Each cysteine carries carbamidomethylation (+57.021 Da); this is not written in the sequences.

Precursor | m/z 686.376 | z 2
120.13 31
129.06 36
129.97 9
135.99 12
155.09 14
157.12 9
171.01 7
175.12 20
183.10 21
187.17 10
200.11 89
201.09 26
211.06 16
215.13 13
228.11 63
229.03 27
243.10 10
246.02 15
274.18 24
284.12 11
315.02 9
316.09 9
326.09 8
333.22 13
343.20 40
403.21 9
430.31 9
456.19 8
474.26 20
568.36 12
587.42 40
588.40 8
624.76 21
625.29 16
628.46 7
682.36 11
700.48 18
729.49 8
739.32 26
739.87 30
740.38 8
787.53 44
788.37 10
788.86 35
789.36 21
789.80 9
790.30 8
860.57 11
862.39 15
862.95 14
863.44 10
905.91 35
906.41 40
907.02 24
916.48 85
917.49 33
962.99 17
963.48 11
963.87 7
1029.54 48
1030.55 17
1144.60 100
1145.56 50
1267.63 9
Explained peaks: none
Rank 1: not identified

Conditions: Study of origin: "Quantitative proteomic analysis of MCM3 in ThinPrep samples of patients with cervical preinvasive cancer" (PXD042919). Sampled organism(s): Homo sapiens. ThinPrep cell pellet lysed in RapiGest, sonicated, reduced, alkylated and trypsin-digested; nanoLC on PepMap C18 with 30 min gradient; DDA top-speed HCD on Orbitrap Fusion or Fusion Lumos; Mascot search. Experimental condition: material: cervical cytology cells (ThinPrep liquid-based sample); method: Orbitrap Fusion, DDA. Proteolytic enzyme: trypsin. Fragments were measured at unit resolution, so match them within 0.5 m/z.